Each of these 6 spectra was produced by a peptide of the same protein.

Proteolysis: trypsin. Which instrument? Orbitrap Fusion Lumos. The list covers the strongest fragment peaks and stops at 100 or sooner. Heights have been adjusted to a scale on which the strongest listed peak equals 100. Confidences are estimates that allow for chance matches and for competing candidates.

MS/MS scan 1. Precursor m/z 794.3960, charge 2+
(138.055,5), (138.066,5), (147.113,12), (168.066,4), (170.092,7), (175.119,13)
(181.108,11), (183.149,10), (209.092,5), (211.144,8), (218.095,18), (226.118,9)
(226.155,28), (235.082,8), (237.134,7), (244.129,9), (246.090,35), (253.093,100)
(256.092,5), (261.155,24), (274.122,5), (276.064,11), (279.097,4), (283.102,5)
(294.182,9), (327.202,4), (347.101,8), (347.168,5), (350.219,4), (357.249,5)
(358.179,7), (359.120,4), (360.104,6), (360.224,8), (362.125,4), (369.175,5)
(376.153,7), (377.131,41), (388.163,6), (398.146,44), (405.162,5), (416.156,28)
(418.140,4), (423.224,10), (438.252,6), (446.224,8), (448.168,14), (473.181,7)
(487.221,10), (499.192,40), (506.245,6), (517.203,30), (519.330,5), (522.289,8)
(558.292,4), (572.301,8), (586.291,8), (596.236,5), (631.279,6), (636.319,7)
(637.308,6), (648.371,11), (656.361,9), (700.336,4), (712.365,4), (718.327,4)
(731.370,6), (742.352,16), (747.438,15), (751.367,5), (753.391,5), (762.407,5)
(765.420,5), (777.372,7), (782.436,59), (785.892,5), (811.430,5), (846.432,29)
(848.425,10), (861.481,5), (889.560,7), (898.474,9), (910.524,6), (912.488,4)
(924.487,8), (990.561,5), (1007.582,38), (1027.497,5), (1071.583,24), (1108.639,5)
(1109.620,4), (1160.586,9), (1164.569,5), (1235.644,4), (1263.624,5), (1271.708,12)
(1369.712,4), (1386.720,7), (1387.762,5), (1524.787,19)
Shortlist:
#1 HDYTPKPIM[Oxidation]EVNK (0.99)
Peak assignments: 147.113: y(1), 261.155: y(2), 360.224: y(3), 846.432: y(7), 1071.583: y(9), 253.093: b(2), 416.156: b(3), 517.203: b(4), 742.352: b(6), 244.129: y(2)-NH3, 572.301: y(5)-CH4SO, 731.370: y(6)-H2O, 782.436: y(7)-CH4SO, 1007.582: y(9)-CH4SO, 1108.639: y(10)-CH4SO, 1386.720: y(12)-CH4SO, 235.082: b(2)-H2O, 398.146: b(3)-H2O, 499.192: b(4)-H2O, 1164.569: b(10)-CH4SO, 388.163: a(3), 327.202: TPK internal, 358.179: PIM[Oxidation] internal, 376.153: M[Oxidation]EV internal, 487.221: PIM[Oxidation]E internal, 586.291: PIM[Oxidation]EV internal, 700.336: PIM[Oxidation]EVN internal, 712.365: PKPIM[Oxidation]E internal

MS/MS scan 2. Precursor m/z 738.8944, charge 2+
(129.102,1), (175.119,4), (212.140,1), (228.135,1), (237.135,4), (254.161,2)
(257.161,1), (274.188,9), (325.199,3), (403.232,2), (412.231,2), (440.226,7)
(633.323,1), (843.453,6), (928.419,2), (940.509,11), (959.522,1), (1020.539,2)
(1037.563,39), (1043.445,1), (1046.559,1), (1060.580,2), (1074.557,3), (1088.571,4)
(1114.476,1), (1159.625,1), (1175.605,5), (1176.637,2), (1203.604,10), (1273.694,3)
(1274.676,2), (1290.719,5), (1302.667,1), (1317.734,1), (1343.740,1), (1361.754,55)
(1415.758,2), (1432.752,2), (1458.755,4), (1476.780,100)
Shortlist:
#1 DAPRPPPITEEVR (0.99)
Peak assignments: 175.119: y(1), 274.188: y(2), 403.232: y(3), 633.323: y(5), 843.453: y(7), 940.509: y(8), 1037.563: y(9), 1290.719: y(11), 1361.754: y(12), 440.226: b(4), 1074.557: b(10), 1203.604: b(11), 1302.667: b(12), 257.161: y(2)-NH3, 1020.539: y(9)-NH3, 1176.637: y(10)-NH3, 1273.694: y(11)-NH3, 1343.740: y(12)-H2O, 412.231: a(4), 1046.559: a(10), 1175.605: a(11), 1274.676: a(12), 1476.780: p, 254.161: PR internal, 325.199: APR internal

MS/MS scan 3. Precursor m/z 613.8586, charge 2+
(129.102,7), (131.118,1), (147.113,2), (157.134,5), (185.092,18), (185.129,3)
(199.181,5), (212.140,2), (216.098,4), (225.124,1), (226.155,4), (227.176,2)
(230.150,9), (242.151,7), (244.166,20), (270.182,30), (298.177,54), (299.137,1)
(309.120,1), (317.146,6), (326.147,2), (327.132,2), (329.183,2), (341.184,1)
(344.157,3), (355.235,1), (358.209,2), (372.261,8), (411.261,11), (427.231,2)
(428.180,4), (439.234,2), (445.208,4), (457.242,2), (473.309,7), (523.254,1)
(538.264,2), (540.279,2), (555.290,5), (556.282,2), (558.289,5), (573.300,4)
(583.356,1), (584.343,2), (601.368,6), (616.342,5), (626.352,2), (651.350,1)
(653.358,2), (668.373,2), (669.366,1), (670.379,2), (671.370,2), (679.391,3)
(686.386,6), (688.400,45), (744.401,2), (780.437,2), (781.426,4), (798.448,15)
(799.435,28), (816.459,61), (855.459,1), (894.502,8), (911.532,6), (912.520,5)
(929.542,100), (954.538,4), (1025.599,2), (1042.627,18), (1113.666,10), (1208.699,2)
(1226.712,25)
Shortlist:
#1 [Acetyl]-AAIIQSQTKPK (0.99)
Peak assignments: 147.113: y(1), 244.166: y(2), 372.261: y(3), 473.309: y(4), 601.368: y(5), 688.400: y(6), 816.459: y(7), 929.542: y(8), 1042.627: y(9), 1113.666: y(10), 185.092: b(2), 298.177: b(3), 411.261: b(4), 626.352: b(6), 855.459: b(8), 129.102: y(1)-H2O, 226.155: y(2)-H2O, 355.235: y(3)-NH3, 583.356: y(5)-H2O, 584.343: y(5)-NH3, 671.370: y(6)-NH3, 798.448: y(7)-H2O, 799.435: y(7)-NH3, 911.532: y(8)-H2O, 912.520: y(8)-NH3, 1025.599: y(9)-NH3, 270.182: a(3), 1226.712: p, 157.134: AI-CO internal, 185.129: AI internal, 199.181: II-CO internal, 212.140: TK-H2O internal, 216.098: QS internal, 227.176: II internal, 230.150: TK internal, 242.151: IQ internal, 299.137: SQT-H2O internal, 317.146: SQT internal, 326.147: QSQ-H2O internal, 329.183: IQS internal, 344.157: QSQ internal, 358.209: QTK internal, 445.208: QSQT internal, 457.242: IQSQ internal

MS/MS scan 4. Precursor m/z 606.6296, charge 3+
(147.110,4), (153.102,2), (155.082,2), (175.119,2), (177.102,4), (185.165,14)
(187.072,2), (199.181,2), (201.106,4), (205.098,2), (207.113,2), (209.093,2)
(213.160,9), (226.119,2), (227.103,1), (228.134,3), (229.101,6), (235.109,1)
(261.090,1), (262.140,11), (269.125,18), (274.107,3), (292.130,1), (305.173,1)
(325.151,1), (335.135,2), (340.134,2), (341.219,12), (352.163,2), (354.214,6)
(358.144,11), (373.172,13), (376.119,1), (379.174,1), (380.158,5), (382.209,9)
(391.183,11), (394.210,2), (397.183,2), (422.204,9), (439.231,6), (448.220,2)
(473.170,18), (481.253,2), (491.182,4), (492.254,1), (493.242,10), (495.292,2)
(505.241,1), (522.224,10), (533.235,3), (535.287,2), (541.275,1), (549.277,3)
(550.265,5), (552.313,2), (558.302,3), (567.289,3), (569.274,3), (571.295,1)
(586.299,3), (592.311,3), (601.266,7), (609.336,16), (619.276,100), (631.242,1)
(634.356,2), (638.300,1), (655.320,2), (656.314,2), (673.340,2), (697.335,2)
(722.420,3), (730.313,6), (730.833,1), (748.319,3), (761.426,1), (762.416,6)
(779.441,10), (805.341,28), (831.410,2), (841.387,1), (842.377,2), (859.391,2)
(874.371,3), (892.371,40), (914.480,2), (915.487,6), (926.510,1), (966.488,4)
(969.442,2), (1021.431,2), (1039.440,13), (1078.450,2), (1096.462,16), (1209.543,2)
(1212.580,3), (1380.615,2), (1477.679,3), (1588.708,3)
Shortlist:
#1 IVQPGNLGFSGEPMEDK (0.99)
Peak assignments: 262.140: y(2), 391.183: y(3), 522.224: y(4), 619.276: y(5), 748.319: y(6), 805.341: y(7), 892.371: y(8), 1039.440: y(9), 1096.462: y(10), 1209.543: y(11), 1380.615: y(13), 213.160: b(2), 341.219: b(3), 495.292: b(5), 609.336: b(6), 722.420: b(7), 779.441: b(8), 926.510: b(9), 373.172: y(3)-H2O, 601.266: y(5)-H2O, 730.313: y(6)-H2O, 874.371: y(8)-H2O, 1021.431: y(9)-H2O, 1078.450: y(10)-H2O, 1588.708: y(15)-NH3, 592.311: b(6)-NH3, 761.426: b(8)-H2O, 762.416: b(8)-NH3, 185.165: a(2), 155.082: PG internal, 177.102: GF-CO internal, 187.072: GE internal, 201.106: PM-CO internal, 205.098: GF internal, 207.113: FS-CO internal, 209.093: EP-H2O internal, 226.119: QP internal, 227.103: EP internal, 228.134: VQ internal, 229.101: PM internal, 235.109: FS internal, 261.090: ME internal, 269.125: PGN internal, 292.130: GFS internal, 340.134: EPM-H2O internal, 358.144: EPM internal, 376.119: MED internal, 382.209: VQPG internal, 397.183: QPGN internal, 439.231: PGNLG internal, 473.170: PMED internal, 586.299: PGNLGF internal

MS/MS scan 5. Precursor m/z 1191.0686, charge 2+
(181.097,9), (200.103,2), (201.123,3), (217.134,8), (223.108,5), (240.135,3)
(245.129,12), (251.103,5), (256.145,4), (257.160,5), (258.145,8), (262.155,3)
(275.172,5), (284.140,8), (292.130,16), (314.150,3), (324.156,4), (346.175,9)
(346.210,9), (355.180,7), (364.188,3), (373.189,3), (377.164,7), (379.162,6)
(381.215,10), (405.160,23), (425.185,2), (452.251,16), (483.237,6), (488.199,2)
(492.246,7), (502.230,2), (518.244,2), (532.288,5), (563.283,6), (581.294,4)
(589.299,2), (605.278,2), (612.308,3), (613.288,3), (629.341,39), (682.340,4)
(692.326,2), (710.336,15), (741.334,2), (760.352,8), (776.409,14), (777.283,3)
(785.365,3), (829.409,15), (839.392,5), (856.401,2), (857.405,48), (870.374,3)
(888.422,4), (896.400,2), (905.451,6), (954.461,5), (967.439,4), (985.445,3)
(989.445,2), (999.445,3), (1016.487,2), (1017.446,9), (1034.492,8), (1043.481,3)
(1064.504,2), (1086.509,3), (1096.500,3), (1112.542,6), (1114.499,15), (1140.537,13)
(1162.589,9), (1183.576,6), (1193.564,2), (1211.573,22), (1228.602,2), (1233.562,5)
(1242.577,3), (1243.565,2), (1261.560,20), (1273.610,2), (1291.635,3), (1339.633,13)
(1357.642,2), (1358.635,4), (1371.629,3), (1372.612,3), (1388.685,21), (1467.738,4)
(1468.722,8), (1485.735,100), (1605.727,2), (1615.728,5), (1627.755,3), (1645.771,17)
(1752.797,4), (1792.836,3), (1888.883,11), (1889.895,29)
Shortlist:
#1 LSYQPFC[Carbamidomethyl]PPEKEEFPWAQK (0.99)
Peak assignments: 275.172: y(2), 346.210: y(3), 532.288: y(4), 629.341: y(5), 776.409: y(6), 905.451: y(7), 1034.492: y(8), 1162.589: y(9), 1291.635: y(10), 1388.685: y(11), 1485.735: y(12), 1645.771: y(13), 1792.836: y(14), 1889.895: y(15), 201.123: b(2), 364.188: b(3), 492.246: b(4), 589.299: b(5), 896.400: b(7), 1605.727: b(13), 1752.797: b(14), 257.160: y(2)-H2O, 258.145: y(2)-NH3, 888.422: y(7)-NH3, 1016.487: y(8)-H2O, 1467.738: y(12)-H2O, 1468.722: y(12)-NH3, 1627.755: y(13)-H2O, 346.175: b(3)-H2O, 200.103: AQ internal, 217.134: PF-CO internal, 223.108: SY-CO internal, 245.129: PF internal, 251.103: SY internal, 256.145: PW-CO internal, 284.140: PW internal, 292.130: YQ internal, 324.156: PPE internal, 355.180: PWA internal, 373.189: QPF internal, 379.162: SYQ internal, 405.160: PFC[Carbamidomethyl] internal, 452.251: PPEK internal, 483.237: PWAQ internal, 581.294: PPEKE internal, 613.288: PEKEE internal, 710.336: PPEKEE internal, 760.352: PEKEEF internal

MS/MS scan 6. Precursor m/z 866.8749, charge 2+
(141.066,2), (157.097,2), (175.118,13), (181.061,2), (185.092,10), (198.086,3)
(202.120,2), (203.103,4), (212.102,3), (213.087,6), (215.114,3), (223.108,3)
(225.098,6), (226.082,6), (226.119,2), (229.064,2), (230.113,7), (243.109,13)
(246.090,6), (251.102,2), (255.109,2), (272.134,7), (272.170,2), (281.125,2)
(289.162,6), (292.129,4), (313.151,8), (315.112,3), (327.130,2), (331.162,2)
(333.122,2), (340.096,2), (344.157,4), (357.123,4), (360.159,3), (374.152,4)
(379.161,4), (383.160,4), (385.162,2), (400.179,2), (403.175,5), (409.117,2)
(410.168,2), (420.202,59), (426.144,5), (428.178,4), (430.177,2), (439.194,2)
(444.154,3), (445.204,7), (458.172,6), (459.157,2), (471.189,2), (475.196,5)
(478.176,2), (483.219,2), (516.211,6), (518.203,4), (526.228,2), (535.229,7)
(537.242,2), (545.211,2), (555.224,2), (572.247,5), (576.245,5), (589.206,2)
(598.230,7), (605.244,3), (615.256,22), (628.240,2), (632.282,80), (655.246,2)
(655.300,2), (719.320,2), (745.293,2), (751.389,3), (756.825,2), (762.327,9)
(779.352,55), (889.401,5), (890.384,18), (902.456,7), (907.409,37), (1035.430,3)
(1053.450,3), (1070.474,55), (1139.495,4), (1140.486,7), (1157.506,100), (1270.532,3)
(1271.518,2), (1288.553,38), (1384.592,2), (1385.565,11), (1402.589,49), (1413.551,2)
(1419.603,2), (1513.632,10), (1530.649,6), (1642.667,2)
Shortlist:
#1 TTQNMSYQFPDMNR (0.99)
Peak assignments: 175.118: y(1), 289.162: y(2), 420.202: y(3), 535.229: y(4), 632.282: y(5), 779.352: y(6), 907.409: y(7), 1070.474: y(8), 1157.506: y(9), 1288.553: y(10), 1402.589: y(11), 1530.649: y(12), 203.103: b(2), 331.162: b(3), 445.204: b(4), 576.245: b(5), 272.134: y(2)-NH3, 403.175: y(3)-NH3, 518.203: y(4)-NH3, 615.256: y(5)-NH3, 762.327: y(6)-NH3, 889.401: y(7)-H2O, 890.384: y(7)-NH3, 1053.450: y(8)-NH3, 1139.495: y(9)-H2O, 1140.486: y(9)-NH3, 1270.532: y(10)-H2O, 1271.518: y(10)-NH3, 1385.565: y(11)-NH3, 1513.632: y(12)-NH3, 756.825: y(12)-H2O++, 185.092: b(2)-H2O, 313.151: b(3)-H2O, 428.178: b(4)-NH3, 202.120: TQ-CO internal, 212.102: TQ-H2O internal, 213.087: PD internal, 215.114: QN-CO internal, 223.108: SY-CO internal, 230.113: TQ internal, 243.109: QN internal, 246.090: NM internal, 251.102: SY internal, 292.129: YQ internal, 315.112: NMS-H2O internal, 333.122: NMS internal, 344.157: TQN internal, 374.152: QNM internal, 379.161: SYQ internal, 458.172: PDMN internal, 475.196: TQNM internal, 526.228: SYQF internal

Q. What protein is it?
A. Protein FAM154B (g.17427, A0A1B6FNK7, Cuerna arida).

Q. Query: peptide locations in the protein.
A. AAIIQSQTKPK (2-12), HDYTPKPIMEVNK (134-146), IVQPGNLGFSGEPMEDK (147-163), TTQNMSYQFPDMNR (164-177), LSYQPFCPPEKEEFPWAQK (205-223), DAPRPPPITEEVR (292-304).

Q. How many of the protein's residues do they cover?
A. Covered residues: 87/318 (27%).